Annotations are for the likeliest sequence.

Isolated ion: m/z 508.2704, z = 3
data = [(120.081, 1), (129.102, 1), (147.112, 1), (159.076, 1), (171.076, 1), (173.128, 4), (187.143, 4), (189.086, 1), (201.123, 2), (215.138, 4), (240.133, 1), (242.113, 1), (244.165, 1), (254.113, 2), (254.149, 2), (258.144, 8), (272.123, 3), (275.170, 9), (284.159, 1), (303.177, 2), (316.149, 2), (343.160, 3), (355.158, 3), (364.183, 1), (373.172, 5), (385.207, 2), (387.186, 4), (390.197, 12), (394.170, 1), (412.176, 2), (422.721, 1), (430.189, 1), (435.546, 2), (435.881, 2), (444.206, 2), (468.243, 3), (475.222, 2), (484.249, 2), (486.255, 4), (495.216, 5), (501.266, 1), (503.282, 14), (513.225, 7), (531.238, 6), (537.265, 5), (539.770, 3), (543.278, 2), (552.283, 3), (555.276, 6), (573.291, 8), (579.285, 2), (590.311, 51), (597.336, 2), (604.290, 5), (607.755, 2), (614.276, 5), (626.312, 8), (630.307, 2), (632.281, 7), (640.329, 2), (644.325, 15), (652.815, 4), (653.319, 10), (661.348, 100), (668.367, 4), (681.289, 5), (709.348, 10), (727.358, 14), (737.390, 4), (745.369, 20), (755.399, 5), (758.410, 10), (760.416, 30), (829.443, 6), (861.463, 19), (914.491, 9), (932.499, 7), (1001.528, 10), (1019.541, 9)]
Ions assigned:
m/z 129.102: y1-H2O
m/z 147.112: y1
m/z 159.076: SA internal
m/z 171.076: TS-H2O internal
m/z 173.128: TV-CO internal
m/z 187.143: a2
m/z 189.086: TS internal
m/z 201.123: TV internal
m/z 215.138: b2
m/z 258.144: y2-NH3
m/z 275.170: y2
m/z 284.159: b3-H2O
m/z 316.149: SLD internal
m/z 373.172: y3-NH3
m/z 385.207: b4-H2O
m/z 387.186: ASLD internal
m/z 390.197: y3
m/z 422.721: y8-NH3++
m/z 444.206: SLDQ internal
m/z 486.255: b5-H2O
m/z 501.266: y10-H2O++
m/z 503.282: y4
m/z 552.283: y11-NH3++
m/z 573.291: b6-H2O
m/z 590.311: y5
m/z 644.325: b7-H2O
m/z 661.348: y6
m/z 745.369: b8-H2O
m/z 760.416: y7
m/z 861.463: y8
m/z 914.491: y9-H2O
m/z 932.499: y9
m/z 1001.528: y10-H2O
m/z 1019.541: y10
Call: ITSTTSATVASLDQK
Match confidence: very high
Other contenders: n/a
Modified residues: none
Chemical formula: C63H111N17O26
Calculated mass: 1521.7886 Da
Mass error: +0.5 ppm
Share of listed intensity explained: 68%
Observed mass: 1521.789 Da
Order taken from the database: I1-T2, S3-T5

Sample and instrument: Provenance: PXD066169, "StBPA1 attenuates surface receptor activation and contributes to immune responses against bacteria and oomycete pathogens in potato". This one is from Solanum tuberosum. Recorded for this sample: material: recombinant protein (GST-StBPA) in vitro kinase reaction; treatment: MBP-StBAK1 kinase domain. The digest was prepared with trypsin. Which instrument? Q Exactive.